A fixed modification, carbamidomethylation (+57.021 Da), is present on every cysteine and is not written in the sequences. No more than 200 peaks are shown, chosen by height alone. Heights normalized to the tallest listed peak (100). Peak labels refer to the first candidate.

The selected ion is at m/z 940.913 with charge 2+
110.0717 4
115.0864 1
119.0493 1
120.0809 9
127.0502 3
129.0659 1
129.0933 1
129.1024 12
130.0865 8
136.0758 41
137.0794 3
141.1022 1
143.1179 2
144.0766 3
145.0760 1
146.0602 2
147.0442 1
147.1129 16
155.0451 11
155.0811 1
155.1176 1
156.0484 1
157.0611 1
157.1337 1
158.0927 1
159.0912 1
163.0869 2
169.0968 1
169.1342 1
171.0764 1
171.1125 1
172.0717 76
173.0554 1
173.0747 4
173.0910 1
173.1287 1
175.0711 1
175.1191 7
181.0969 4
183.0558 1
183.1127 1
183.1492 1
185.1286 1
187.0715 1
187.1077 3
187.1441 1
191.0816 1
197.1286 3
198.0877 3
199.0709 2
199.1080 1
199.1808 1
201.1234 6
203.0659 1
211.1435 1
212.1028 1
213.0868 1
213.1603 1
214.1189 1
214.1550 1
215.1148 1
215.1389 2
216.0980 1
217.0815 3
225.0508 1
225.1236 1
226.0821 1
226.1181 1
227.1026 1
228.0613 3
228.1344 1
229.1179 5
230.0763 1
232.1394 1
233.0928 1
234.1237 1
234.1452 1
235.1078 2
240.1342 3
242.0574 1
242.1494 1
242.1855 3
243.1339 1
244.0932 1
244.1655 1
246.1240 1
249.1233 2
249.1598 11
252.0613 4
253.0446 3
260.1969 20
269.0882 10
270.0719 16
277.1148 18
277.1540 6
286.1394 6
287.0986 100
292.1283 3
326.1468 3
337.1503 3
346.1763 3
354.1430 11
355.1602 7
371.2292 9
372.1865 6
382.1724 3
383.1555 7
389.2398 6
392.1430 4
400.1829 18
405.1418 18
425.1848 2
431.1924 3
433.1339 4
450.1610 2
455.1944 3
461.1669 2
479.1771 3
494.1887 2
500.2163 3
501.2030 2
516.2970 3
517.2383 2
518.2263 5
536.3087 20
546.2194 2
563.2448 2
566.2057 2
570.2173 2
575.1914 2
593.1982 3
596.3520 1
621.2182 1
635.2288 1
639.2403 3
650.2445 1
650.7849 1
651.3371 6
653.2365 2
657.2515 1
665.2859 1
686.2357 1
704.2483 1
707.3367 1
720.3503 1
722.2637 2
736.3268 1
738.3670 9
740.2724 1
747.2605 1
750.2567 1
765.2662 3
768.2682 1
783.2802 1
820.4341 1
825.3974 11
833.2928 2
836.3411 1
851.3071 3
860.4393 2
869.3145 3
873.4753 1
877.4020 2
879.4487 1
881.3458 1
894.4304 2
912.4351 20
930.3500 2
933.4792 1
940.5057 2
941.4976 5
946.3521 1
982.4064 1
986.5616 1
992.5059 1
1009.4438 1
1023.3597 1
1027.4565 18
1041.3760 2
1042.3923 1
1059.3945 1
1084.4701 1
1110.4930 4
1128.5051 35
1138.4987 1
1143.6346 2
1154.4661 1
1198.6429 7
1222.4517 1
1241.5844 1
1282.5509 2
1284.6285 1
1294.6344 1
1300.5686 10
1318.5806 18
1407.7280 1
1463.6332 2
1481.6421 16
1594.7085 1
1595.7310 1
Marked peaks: y1 +K 147.11, y2 +L 260.20, y3 +E 389.24, y4 +F 536.31, y5 +D 651.34, y6 +S 738.37, y7 +S 825.40, y8 +S 912.44, y9 +D 1027.46, y10 +T 1128.51, y11 +W(+3.99) 1318.58, y12 +Y 1481.64, b2 +NG 172.07, b3 +D 287.10, b4 +L 400.18, b5 +Y 563.24, y1-H2O 129.10, y1-NH3 130.09, y2-H2O 242.19, y3-H2O 371.23, y6-H2O 720.35, y9-H2O 1009.44, y10-H2O 1110.49, y11-H2O 1300.57, y11-H2O²⁺ 650.78, y12-H2O 1463.63, b2-NH3 155.05, b3-H2O 269.09, b3-NH3 270.07, b4-H2O 382.17, b4-NH3 383.16, b5-NH3 546.22, a2 144.08, a4 372.19, SS-H2O internal 157.06, GD internal 173.06, SS internal 175.07, TD-H2O internal 199.07, DL-CO internal 201.12, DS internal 203.07, EL-CO internal 215.14, TD internal 217.08, EL-H2O internal 225.12, DL internal 229.12, EL internal 243.13, LY-CO internal 249.16, LY internal 277.15, GDL internal 286.14, W(+3.99)T internal 292.13, YW(+3.99) internal 354.14, DFE internal 392.14, YW(+3.99)T internal 455.19, SDFE internal 479.18, W(+3.99)TDS internal 494.19, YW(+3.99)TD internal 570.22, imm(F) 120.08, imm(Y) 136.08, imm(W) 159.09, imm(Y)+i 137.08, b2-NH3+i 156.05, b2+i 173.07
ID: NGDLYW(+3.99)TDSSSDFELK
Reliability: 0.90
Runners-up: -
Monoisotopic mass: 1879.8112 Da; Intensity explained: 71%; Bond coverage: 14 of 15; Observed mass: 1879.811 Da

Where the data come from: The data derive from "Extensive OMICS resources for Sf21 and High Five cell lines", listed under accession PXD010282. The study covers Spodoptera frugiperda and Trichoplusia ni. Enzyme: trypsin. Where isotope peaks gave a fragment's charge, it was converted to its singly charged m/z.